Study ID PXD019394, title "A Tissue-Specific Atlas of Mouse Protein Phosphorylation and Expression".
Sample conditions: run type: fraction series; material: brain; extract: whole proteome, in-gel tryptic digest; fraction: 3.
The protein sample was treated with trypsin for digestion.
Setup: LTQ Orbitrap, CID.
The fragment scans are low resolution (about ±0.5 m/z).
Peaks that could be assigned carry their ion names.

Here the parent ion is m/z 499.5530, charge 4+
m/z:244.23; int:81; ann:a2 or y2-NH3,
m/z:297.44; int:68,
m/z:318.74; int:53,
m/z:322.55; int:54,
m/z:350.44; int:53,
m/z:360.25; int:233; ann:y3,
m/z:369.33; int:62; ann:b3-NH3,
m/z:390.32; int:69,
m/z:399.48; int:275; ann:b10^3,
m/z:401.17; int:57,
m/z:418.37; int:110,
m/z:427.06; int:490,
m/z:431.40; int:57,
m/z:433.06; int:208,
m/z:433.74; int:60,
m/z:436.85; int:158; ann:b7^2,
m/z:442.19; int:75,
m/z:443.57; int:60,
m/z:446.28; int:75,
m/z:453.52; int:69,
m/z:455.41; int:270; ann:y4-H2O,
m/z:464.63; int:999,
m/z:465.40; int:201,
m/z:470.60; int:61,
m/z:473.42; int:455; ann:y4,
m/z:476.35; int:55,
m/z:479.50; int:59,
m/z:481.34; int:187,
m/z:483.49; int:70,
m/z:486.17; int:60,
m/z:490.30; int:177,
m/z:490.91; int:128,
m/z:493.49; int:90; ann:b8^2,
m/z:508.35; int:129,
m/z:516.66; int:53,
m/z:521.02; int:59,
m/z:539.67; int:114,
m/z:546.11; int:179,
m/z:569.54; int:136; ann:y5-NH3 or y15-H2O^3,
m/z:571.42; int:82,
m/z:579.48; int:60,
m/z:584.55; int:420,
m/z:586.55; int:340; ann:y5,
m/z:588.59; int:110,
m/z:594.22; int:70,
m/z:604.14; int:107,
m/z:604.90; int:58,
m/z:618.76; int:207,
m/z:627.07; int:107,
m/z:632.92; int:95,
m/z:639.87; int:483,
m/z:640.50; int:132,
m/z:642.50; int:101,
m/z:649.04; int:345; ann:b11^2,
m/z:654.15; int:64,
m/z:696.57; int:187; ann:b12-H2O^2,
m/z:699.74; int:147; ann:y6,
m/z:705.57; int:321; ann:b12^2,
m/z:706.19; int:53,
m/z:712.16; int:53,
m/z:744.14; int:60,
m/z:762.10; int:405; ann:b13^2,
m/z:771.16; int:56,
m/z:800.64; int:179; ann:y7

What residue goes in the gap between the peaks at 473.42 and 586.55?
The spacing comes out at 113.13. That corresponds to leucine or isoleucine (L/I), residue mass 113.08.

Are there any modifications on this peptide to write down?
No, there is none to report.

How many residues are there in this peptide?
17 residues in total.

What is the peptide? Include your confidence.
RDNHLVHLPLTLILVNK 0.99

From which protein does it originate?
Rho GTPase-activating protein 35 (Arhgap35, Q91YM2), residues 689 to 705.

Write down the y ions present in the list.
y3, y4, y5, y6 and y7.

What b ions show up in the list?
b7, b8, b10, b11, b12 and b13.